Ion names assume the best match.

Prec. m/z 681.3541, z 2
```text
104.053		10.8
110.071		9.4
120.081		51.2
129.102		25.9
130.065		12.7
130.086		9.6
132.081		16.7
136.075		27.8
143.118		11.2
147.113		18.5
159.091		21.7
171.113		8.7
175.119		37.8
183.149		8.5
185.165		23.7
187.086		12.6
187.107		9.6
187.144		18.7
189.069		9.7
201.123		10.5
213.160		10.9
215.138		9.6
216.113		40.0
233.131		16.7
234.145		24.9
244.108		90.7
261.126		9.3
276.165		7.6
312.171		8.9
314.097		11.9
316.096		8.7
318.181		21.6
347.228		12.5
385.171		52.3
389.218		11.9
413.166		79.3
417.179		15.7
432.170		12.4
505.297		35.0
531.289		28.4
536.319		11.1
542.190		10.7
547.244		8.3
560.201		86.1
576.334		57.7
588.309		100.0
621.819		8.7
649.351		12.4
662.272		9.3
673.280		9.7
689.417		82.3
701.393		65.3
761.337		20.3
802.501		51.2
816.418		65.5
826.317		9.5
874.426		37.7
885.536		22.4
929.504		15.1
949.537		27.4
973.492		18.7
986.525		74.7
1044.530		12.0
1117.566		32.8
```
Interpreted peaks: 104.053 is imm M | 129.102 is y1-H2O | 130.086 is y1-NH3 | 147.113 is y1 | 234.145 is y2 | 314.097 is b3 | 347.228 is y3 | 385.171 is a4 | 413.166 is b4 | 505.297 is y5 | 542.190 is b5-H2O | 560.201 is b5 | 576.334 is y6 | 649.351 is parent-CH4SO²⁺ | 673.280 is b6 | 689.417 is y7 | 802.501 is y8 | 885.536 is y9-CH4SO | 949.537 is y9
Leading candidate: [Gln->pyro-Glu]-QSDVM[Oxidation]ILAGTLSK
How sure: firm
Other possibilities: none close
Modifications: cyclisation to pyroglutamate on the N-terminus and oxidation on M5
Calculated monoisotopic mass: 1360.6908 Da
Error: +2.1 ppm
Share of listed intensity explained: 37%

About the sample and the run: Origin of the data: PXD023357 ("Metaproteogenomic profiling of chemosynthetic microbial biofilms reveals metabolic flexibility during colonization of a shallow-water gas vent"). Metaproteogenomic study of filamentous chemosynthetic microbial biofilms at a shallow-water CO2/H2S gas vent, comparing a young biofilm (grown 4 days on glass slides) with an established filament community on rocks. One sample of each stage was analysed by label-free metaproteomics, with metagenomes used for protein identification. Experimental condition: organism: microbial mat metagenome (Epsilon- and Gammaproteobacteria); material: filamentous microbial biofilm; setting: shallow-water marine gas vent, about 3 m depth; extract: total protein, Laemmli buffer and urea, in-gel trypsin digest; method: label-free nanoLC-MS/MS, C18, Q Exactive HF, data-dependent acquisition. Digestion of the proteins employed trypsin.